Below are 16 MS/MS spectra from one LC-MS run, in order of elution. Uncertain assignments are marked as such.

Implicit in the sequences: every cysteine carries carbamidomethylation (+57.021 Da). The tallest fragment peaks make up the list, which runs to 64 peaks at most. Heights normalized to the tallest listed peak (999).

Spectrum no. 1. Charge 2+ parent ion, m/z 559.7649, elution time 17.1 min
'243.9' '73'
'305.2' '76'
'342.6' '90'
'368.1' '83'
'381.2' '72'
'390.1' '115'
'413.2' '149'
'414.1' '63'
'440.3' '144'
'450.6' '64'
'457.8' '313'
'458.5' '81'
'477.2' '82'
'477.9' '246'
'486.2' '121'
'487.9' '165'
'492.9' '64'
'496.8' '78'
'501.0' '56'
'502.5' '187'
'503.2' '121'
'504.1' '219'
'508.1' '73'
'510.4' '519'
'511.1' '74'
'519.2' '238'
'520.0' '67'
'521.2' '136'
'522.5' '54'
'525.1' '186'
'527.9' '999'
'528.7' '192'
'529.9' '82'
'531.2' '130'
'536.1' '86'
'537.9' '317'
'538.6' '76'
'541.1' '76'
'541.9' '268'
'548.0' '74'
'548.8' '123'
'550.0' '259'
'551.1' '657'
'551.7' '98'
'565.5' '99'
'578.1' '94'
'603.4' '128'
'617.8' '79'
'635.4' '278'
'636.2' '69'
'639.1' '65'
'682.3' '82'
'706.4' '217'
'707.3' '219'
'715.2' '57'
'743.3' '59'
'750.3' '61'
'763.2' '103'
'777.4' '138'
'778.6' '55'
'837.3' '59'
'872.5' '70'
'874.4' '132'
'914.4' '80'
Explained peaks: y3 305.2, b4 413.2, y10++ 457.8, b6 541.1, parent-H2O++ 551.1, y7 635.4, y8 706.4, b8 743.3, y9 777.4, y9 iso1 778.6, y10 914.4
Possible peptides: {"GM[+15.9949]HAAGMAATGK": "very high, 99%"}
Elemental formula: C44H75N15O15S2 | Error: +12.9 ppm | Order taken from the database: G1-M2, M7-A8, T10-K12

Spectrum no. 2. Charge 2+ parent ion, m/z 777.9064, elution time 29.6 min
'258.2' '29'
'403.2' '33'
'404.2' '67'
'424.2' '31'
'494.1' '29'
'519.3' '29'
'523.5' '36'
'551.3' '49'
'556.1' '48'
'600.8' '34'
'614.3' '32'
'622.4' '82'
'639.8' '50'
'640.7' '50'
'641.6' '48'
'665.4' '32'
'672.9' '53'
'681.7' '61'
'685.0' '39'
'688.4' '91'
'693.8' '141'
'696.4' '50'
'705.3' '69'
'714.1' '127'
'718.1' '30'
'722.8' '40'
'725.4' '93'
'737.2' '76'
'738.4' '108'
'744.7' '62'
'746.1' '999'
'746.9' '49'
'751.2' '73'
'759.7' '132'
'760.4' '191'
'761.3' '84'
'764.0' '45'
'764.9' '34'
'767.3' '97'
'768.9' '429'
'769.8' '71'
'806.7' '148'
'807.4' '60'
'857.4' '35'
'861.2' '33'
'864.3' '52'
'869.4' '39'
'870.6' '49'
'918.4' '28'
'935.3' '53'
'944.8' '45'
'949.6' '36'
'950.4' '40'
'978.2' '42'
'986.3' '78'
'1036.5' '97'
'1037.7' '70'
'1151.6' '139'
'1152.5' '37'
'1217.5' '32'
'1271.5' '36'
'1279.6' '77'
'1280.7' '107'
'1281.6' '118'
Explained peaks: b4 519.3, y4 551.3, y5 622.4, y12++ 714.1, parent-H2O++ 768.9, y7 806.7, y8-NH3 918.4, y9 1036.5, y9 iso1 1037.7, y10 or b10 1151.6, y11 1279.6, b11 1280.7
Possible peptides: {"KM[+15.9949]KDTELAAFEQK": "very high, 99%"}
Elemental formula: C67H111N17O23S | Error: +14.3 ppm | Order taken from the database: K3-D4, T5-E6, L7-A8, F10-E11, Q12-K13

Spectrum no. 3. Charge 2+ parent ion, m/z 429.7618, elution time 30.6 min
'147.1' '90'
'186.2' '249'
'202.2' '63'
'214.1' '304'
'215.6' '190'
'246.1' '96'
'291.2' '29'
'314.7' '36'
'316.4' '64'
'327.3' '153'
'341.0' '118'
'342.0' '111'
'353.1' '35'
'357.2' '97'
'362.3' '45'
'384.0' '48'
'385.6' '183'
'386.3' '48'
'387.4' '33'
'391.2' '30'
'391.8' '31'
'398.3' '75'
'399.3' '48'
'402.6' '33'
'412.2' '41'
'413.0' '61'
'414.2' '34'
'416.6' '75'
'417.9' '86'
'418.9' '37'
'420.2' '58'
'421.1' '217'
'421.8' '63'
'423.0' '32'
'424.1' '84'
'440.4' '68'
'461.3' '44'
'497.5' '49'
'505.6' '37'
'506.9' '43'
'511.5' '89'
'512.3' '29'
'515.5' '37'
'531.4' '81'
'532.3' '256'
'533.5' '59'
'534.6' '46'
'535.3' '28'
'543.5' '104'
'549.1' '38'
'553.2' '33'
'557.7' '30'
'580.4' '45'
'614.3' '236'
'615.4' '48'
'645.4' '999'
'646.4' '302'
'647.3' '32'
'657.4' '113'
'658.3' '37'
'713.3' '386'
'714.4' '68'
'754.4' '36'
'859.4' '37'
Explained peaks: y1 147.1, a2 or y2-H2O 186.2, b2 214.1, y3 291.2, b3 327.3, y4 362.3, b4 398.3, parent-H2O++ 421.1, y5 461.3, y6 532.3, y6 iso1 533.5, y7 645.4, y7 iso1 646.4
Possible peptides: {"NVIAVASGK": "very high, 99%"}
Elemental formula: C37H67N11O12 | Error: +13.9 ppm | Order taken from the database: N1-V2, S7-G8

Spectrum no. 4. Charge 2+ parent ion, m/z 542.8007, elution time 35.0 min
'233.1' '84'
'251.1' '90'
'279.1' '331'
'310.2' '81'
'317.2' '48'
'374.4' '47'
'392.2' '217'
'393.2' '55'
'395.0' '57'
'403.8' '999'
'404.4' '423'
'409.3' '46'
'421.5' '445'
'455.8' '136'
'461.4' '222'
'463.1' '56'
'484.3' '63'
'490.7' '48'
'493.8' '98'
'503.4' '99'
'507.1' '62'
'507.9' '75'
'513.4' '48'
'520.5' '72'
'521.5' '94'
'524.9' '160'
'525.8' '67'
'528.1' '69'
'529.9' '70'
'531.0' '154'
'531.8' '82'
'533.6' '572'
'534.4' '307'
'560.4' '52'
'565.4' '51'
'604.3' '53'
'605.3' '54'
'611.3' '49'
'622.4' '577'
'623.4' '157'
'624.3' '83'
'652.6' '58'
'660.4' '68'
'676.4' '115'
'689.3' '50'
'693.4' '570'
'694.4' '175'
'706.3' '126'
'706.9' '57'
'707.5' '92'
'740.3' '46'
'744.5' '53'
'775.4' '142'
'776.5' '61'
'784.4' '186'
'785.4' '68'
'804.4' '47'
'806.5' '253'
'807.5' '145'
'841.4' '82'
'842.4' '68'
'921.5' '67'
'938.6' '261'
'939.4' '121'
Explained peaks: a2 251.1, b2 279.1, y2 310.2, b3 or y3-NH3 392.2, y7++ 403.8, y3 409.3, y8++ 461.4, b4 463.1, parent-H2O++ 533.6, y4 565.4, y5-NH3 605.3, y5 622.4, y5 iso1 623.4, b6 676.4, y6 693.4, y6 iso1 694.4, b7 775.4, b7 iso1 776.5, y7 806.5, y7 iso1 807.5, b8 938.6, b8 iso1 939.4
Possible peptides: {"YDLAGRVYK": "very high, 99%"}
Elemental formula: C50H77N13O14 | Error: +14.3 ppm | Order taken from the database: none

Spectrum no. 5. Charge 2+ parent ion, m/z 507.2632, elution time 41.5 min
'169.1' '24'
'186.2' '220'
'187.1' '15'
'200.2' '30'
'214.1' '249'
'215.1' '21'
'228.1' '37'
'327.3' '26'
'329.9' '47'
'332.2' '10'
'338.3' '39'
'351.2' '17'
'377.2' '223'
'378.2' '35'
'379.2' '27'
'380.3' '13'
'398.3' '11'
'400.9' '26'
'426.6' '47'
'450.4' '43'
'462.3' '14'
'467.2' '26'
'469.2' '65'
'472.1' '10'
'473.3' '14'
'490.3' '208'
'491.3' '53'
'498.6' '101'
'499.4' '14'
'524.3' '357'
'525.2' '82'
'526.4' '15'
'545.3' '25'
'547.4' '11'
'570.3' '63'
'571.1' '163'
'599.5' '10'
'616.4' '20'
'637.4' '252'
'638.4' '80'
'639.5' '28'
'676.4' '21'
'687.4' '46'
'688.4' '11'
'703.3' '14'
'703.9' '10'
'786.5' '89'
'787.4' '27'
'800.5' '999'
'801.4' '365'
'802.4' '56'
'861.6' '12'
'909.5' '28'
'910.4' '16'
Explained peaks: a2 186.2, b2 214.1, y2 338.3, b3 377.2, b3 iso1 378.2, y6++ 400.9, y3 467.2, b4 490.3, b4 iso1 491.3, parent-H2O++ 498.6, y4 524.3, y4 iso1 525.2, b5 547.4, y5 637.4, y5 iso1 638.4, b6 676.4, y6 800.5, y6 iso1 801.4
Possible peptides: {"NVYLGEYR": "very high, 99%"}
Elemental formula: C46H68N12O14 | Error: +13.9 ppm | Order taken from the database: N1-V2, Y7-R8

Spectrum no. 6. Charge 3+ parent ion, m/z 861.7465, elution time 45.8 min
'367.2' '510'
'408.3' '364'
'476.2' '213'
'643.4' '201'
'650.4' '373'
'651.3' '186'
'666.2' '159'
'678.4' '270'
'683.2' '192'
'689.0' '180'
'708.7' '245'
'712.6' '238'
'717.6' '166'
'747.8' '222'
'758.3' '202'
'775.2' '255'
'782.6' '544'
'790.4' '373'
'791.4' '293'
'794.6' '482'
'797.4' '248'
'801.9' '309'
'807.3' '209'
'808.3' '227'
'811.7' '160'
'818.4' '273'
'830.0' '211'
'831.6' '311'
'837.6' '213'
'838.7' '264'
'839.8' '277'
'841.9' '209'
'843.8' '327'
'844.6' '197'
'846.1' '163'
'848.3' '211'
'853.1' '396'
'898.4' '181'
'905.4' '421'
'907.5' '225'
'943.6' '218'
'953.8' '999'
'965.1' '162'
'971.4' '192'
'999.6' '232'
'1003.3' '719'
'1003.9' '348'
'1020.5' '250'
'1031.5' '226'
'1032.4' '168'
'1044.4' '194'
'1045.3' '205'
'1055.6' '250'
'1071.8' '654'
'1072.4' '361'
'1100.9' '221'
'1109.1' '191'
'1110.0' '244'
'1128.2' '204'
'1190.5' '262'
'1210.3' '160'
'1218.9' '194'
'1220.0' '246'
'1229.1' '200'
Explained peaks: y3 367.2, y5 643.4, b6 678.4, b14++ 782.6, y6 790.4, y14++ 837.6, y7 905.4, y16++ 953.8, y17++ 1003.3, y8 1020.5, b18++ 1044.4, y18++ 1071.8, b19++ 1109.1, b20++ or y20-H2O++ 1190.5
Possible peptides: {"GKQQHVTMPARDVDDDFFEYGK": "very high, 99%"}
Elemental formula: C113H167N31O37S | Error: +12.3 ppm | Order taken from the database: G1-Q4, T7-M8, P9-D14, Y20-K22

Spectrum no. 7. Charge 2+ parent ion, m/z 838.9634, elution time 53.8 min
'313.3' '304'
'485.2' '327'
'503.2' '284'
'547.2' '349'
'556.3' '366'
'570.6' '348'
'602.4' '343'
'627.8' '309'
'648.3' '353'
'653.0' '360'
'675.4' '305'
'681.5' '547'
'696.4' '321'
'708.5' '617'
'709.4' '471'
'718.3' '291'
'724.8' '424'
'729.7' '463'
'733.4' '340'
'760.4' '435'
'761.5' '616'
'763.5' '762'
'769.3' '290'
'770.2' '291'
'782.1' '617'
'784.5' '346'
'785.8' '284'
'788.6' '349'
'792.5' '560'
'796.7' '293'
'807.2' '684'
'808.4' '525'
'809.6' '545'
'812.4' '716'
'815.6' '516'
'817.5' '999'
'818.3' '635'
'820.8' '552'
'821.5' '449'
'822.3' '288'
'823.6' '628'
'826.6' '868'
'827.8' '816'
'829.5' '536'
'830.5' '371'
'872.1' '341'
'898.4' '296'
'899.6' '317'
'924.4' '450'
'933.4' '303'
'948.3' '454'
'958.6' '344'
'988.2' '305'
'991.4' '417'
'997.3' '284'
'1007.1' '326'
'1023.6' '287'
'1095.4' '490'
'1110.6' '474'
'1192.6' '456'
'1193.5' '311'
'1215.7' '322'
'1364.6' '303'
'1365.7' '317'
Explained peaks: b3 313.3, b5 485.2, y4 503.2, b6 556.3, y5 602.4, y7 829.5, y8 958.6, y10 1192.6, y10 iso1 1193.5, y12 1364.6, y12 iso1 1365.7
Possible peptides: {"KALGDAYENLVQTVR": "high, 90%"}
Elemental formula: C73H121N21O24 | Error: +13.7 ppm | Order taken from the database: K1-L3, G4-D5, N9-L10, Q12-R15

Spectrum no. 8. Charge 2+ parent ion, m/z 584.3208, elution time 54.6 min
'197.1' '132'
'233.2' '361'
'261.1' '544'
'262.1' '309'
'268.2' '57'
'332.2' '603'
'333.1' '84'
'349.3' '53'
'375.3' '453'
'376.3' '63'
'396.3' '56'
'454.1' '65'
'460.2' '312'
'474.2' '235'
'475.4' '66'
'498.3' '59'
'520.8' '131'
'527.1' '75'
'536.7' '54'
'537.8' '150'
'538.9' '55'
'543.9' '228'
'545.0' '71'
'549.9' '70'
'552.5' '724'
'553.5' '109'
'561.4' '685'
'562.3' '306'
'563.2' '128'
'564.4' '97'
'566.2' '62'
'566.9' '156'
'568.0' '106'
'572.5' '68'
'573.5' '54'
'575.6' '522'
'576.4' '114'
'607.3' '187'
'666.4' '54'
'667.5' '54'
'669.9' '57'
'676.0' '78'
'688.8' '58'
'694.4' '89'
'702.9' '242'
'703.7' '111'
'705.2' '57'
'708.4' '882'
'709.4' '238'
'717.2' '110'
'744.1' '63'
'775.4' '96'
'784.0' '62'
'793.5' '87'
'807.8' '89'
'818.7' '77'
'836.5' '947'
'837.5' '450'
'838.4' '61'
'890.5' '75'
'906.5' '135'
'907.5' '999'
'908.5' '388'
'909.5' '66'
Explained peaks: a2 233.2, b2 261.1, b3 332.2, y3 375.3, y3 iso1 376.3, b4 460.2, y4 474.2, y4 iso1 475.4, y5 561.4, y5 iso1 562.3, parent-H2O++ 575.6, b5 607.3, a6 666.4, b6 694.4, y6 708.4, y6 iso1 709.4, b7-H2O 775.4, b7 793.5, y7 836.5, y7 iso1 837.5, y8-NH3 890.5, b8 906.5, y8 907.5, y8 iso1 908.5
Possible peptides: {"M[+15.9949]LAQFSVLSR": "very high, 99%"}
Elemental formula: C51H86N14O15S | Error: +13.1 ppm | Order taken from the database: M1-L2, S9-R10

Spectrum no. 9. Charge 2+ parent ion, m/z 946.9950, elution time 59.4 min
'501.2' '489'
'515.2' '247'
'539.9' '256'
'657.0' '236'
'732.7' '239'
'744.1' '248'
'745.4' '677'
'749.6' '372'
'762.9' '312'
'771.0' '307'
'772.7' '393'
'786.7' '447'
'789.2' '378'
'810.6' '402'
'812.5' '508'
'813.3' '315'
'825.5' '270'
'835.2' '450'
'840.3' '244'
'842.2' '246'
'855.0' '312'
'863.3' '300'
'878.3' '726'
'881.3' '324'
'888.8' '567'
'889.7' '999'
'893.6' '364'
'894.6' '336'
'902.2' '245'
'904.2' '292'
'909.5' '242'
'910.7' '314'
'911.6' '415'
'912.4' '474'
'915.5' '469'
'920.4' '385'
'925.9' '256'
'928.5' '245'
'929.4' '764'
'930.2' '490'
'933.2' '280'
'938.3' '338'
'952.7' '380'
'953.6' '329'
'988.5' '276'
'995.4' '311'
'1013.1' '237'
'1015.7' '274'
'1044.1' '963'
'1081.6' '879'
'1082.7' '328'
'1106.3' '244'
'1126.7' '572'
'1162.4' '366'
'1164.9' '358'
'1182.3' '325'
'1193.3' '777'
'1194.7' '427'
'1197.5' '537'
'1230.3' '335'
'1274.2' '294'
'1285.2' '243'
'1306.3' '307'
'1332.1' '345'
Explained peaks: y5 515.2, y7 749.6, b9 812.5, b9 iso1 813.3, y9 893.6, parent-H2O++ 938.3, y11 1081.6, y11 iso1 1082.7, y12 1194.7
Possible peptides: {"VEGVGEGAITSGSFSPTLGK": "high, 90%"}
Elemental formula: C82H133N21O30 | Error: +12.0 ppm | Order taken from the database: V1-A8, T10-S11, G12-S13, F14-S15, P16-K20

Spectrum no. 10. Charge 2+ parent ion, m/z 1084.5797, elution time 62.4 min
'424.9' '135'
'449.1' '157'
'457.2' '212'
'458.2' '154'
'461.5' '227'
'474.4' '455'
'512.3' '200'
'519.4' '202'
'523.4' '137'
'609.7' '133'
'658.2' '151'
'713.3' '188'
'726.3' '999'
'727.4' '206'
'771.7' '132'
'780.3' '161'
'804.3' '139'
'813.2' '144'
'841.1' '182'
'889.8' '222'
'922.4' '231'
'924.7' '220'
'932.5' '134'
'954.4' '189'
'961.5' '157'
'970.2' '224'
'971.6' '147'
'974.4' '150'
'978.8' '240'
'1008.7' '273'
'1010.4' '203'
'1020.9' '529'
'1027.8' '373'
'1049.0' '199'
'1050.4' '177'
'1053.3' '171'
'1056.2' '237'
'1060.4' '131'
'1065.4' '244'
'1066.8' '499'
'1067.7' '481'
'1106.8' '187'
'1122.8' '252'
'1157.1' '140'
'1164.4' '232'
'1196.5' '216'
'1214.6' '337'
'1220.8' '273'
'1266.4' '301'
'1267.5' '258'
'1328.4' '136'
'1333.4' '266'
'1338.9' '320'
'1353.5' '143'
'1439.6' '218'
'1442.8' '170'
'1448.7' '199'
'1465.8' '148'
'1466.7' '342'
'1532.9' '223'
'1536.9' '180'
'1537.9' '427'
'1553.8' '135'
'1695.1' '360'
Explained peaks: y4-NH3 457.2, y4 474.4, b6 519.4, y6 726.3, y6 iso1 727.4, y19++ 889.8, y8 954.4, b15 1214.6, y12 1266.4, y12 iso1 1267.5, b17 1442.8, y15-NH3 1448.7, y15 1465.8, y16 1536.9, b19 1695.1
Possible peptides: {"YGGLGALAGAAAGALIDHDNRGK": "very high, 99%"}
Elemental formula: C93H150N30O30 | Error: +14.5 ppm | Order taken from the database: Y1-L4, G5-A6, G9-A11, A12-L15, I16-D17, H18-D19, N20-K23

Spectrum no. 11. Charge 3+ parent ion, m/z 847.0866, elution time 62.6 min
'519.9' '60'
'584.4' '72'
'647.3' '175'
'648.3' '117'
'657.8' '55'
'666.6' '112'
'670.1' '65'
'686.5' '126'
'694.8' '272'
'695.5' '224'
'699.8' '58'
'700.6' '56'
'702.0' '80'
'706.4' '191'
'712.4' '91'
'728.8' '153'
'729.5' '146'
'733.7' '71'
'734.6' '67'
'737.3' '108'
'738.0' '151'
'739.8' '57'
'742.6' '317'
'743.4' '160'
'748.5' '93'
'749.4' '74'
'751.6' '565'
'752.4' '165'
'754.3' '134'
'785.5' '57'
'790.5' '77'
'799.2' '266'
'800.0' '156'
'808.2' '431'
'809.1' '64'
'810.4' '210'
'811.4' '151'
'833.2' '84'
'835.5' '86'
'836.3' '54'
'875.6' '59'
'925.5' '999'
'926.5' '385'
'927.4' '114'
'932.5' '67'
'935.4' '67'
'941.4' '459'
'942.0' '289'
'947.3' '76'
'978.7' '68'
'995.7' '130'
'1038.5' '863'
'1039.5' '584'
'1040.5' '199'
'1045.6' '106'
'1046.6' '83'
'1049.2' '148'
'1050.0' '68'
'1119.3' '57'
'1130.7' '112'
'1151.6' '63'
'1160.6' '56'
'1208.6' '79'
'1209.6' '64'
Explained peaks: y8++ 519.9, b5 584.4, y5 647.3, b12++ 666.6, b13++ 694.8, b6 712.4, b14-H2O++ 742.6, b14++ 751.6, b15++ 808.2, y6 810.4, y15++ 833.2, b7 875.6, y7 925.5, y7 iso1 926.5, b8 932.5, y17++ 978.7, b18-H2O++ 995.7, y8 1038.5, y8 iso1 1039.5, b9 1045.6, b9 iso1 1046.6, y9 1151.6, b10 1160.6, y10 1208.6, y10 iso1 1209.6
Possible peptides: {"LYHAVQYGIDGNGLIDYDEVER": "very high, 99%"}
Elemental formula: C113H167N29O38 | Error: +13.9 ppm | Order taken from the database: L1-V5, G11-N12, D18-R22

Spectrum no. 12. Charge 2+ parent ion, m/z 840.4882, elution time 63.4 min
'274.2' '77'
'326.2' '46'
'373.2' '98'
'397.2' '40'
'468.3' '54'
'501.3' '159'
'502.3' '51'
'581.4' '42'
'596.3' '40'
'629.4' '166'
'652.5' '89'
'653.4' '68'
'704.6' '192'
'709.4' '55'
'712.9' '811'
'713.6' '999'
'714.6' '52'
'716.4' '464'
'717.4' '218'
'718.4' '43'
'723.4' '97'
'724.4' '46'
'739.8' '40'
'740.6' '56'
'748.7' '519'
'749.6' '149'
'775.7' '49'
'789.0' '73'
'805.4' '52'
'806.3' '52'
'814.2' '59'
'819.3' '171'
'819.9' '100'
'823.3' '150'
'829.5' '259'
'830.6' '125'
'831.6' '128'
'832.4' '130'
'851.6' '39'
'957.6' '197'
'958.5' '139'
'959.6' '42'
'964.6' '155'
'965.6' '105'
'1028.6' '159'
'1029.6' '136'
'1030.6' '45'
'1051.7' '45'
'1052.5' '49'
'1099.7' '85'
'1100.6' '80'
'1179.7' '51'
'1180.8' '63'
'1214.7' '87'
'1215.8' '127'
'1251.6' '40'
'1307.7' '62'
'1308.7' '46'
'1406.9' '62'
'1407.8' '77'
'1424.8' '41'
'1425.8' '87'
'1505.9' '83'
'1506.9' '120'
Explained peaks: y2 274.2, y3 373.2, y4 501.3, y4 iso1 502.3, b6 581.4, y5 629.4, b7 652.5, y13++ 712.9, y6 716.4, y6 iso1 717.4, b8 723.4, b8 iso1 724.4, y14++ 748.7, y7 829.5, y7 iso1 830.6, parent-H2O++ 831.6, b9 851.6, y8 957.6, y8 iso1 958.5, b10 964.6, b10 iso1 965.6, y9 1028.6, b11 1051.7, y10 1099.7, b12 1179.7, y11 1214.7, b13 1307.7, b13 iso1 1308.7, y13-NH3 1407.8, y13 1424.8, b15 1505.9
Possible peptides: {"ALAPIDAAQLSQQVVR": "very high, 99%"}
Elemental formula: C73H126N22O23 | Error: +15.0 ppm | Order taken from the database: A1-L2, P4-I5

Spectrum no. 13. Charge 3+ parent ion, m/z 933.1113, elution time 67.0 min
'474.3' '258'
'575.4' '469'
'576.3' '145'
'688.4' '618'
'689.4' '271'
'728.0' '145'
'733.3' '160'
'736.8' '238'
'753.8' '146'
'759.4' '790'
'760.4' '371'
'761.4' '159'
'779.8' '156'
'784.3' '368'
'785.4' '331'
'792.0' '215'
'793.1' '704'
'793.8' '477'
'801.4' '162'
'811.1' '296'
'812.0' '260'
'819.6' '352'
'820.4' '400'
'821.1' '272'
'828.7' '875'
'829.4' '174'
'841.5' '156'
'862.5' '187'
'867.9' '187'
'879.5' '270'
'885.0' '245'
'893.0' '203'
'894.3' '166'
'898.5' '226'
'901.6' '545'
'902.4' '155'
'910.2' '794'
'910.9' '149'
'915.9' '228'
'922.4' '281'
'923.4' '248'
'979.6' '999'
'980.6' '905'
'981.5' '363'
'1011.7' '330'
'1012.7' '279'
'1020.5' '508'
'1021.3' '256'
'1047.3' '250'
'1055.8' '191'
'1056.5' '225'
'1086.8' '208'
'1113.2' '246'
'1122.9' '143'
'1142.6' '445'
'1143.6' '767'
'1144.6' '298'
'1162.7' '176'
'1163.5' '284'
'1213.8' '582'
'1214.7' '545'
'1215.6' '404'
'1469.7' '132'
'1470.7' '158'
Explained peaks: y4 474.3, y5 575.4, y5 iso1 576.3, y6 688.4, y6 iso1 689.4, y20+++ 733.3, b13++ 736.8, y7 759.4, y7 iso1 760.4, b14++ 793.1, b15++ 828.7, b16++ 910.2, y8 922.4, y9 979.6, b19++ 1055.8, y10 1142.6, b21++ 1162.7, y21++ 1163.5, y11 1213.8, y11 iso1 1214.7
Possible peptides: {"DNNEQFGQHETGNIAYGYALTDALR": "high, 90%"}
Elemental formula: C120H177N35O43 | Error: +13.6 ppm | Order taken from the database: D1-E4, F6-N13, D22-R25

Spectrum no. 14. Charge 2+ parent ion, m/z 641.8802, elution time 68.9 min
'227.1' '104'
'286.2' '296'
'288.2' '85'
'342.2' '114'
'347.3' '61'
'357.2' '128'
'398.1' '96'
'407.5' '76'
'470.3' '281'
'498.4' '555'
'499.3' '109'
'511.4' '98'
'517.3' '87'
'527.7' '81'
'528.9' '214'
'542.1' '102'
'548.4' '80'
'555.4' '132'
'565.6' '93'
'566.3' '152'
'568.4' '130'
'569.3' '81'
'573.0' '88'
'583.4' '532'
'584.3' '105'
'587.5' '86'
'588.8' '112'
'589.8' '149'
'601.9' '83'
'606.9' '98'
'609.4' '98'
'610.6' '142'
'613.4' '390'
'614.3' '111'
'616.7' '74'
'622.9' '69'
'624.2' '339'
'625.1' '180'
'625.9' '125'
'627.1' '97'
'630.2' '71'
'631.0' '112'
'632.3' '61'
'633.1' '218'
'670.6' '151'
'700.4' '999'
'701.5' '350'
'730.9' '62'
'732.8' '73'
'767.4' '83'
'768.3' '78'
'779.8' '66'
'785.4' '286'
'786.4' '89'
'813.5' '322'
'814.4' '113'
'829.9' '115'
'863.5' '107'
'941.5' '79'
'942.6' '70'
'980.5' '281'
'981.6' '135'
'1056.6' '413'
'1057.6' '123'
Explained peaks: b2 227.1, y2 288.2, b3 342.2, y7++ 407.5, b4 470.3, y4 498.4, y4 iso1 499.3, y9++ 528.9, b5-NH3 566.3, b5 583.4, b5 iso1 584.3, y5 613.4, y5 iso1 614.3, parent-H2O++ 633.1, y6 700.4, y6 iso1 701.5, b7-H2O 767.4, b7 785.4, b7 iso1 786.4, y7 813.5, y7 iso1 814.4, y8 941.5, y9 1056.6, y9 iso1 1057.6
Possible peptides: {"LLDQLSDPLLR": "very high, 99%"}
Elemental formula: C57H99N15O18 | Error: +12.9 ppm | Order taken from the database: P8-L9, L10-R11

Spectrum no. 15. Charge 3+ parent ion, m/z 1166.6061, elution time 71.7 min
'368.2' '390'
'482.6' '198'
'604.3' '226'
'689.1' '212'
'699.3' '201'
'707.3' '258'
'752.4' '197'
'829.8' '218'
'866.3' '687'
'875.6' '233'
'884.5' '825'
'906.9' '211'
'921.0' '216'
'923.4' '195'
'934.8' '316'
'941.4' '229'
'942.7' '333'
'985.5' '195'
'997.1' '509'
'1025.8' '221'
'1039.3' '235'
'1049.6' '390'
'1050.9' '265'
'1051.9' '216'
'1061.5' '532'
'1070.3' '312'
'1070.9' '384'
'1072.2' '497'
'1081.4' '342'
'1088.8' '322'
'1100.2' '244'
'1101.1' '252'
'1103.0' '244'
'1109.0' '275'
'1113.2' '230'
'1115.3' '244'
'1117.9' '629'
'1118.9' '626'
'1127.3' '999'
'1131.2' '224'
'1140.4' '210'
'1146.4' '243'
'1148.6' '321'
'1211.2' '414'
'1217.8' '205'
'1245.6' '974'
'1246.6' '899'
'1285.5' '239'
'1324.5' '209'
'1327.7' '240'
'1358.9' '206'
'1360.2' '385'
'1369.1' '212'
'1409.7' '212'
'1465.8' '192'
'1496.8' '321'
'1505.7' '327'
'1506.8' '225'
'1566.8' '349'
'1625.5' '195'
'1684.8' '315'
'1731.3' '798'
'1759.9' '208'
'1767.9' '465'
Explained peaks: b18-H2O++ 875.6, b18++ 884.5, y17++ 923.4, y28+++ 985.5, b20++ 997.1, y10 1061.5, b21++ 1070.9, b33+++ or b22-H2O++ 1117.9, b22++ 1127.3, y12 1245.6, y12 iso1 1246.6, y26-NH3++ or y26-H2O++ 1369.1, y14 1505.7, y14 iso1 1506.8, b16 1566.8, b18 1767.9
Possible peptides: {"GGSTELAKEIAMHVAASNPQFLSPSQVSEEAIAK": "low, 60%"}

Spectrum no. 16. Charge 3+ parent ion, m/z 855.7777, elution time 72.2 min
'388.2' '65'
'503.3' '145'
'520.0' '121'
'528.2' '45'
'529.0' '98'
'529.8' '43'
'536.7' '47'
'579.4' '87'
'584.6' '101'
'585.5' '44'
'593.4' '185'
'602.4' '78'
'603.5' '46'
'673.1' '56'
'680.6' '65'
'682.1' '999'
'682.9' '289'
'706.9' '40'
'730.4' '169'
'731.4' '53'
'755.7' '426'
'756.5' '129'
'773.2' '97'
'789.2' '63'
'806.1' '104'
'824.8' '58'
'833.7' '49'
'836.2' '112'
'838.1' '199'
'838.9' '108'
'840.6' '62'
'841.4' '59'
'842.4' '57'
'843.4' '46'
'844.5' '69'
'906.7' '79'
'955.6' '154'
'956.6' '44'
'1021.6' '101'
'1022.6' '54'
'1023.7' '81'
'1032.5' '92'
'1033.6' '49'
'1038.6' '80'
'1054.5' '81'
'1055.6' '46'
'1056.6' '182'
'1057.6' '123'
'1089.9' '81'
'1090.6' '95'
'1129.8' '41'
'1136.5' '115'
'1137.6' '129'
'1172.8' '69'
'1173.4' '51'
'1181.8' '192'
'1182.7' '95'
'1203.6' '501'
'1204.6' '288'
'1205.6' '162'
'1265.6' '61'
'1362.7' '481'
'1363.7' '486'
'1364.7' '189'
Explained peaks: y4 388.2, y5 503.3, b10++ 529.0, b11-H2O++ 593.4, b11++ 602.4, y12++ 682.1, y7 730.4, y7 iso1 731.4, y13++ 755.7, b14++ 773.2, y14++ 806.1, y8-H2O 840.6, b9 955.6, b9 iso1 956.6, y9 1021.6, y9 iso1 1022.6, b18++ 1032.5, b10-H2O 1038.6, b10 1056.6, b10 iso1 1057.6, b19++ or y19++ 1089.9, y10 1136.5, b21-H2O++ 1172.8, b21++ 1181.8, b11 1203.6, b11 iso1 1204.6, y11 1265.6, y12 1362.7, y12 iso1 1363.7
Possible peptides: {"AGEERVLSLTFPEDYQNLDLAGK": "very high, 99%"}
Elemental formula: C113H177N29O39 | Error: +13.8 ppm | Order taken from the database: A1-L9, Y15-Q16, N17-L18, L20-A21, G22-K23

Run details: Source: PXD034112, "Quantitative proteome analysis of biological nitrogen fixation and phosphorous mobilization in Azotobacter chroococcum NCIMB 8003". Label-free quantitative proteomics of the free-living diazotroph Azotobacter chroococcum grown under nitrogen-fixing (diazotrophic) and/or phosphorus-mobilizing conditions. Cells were sampled at matched growth and consumption rates to compare proteome changes between conditions. The dataset was later reanalysed to test how statistical methods affect functional enrichment. Recorded for this sample: organism: Azotobacter chroococcum; strain: NCIMB 8003; material: cells. Protein cleavage by trypsin. The peptide ions were fragmented by CID; the mass spectrometer was Orbitrap Fusion. Fragment m/z values are accurate only to about 0.5.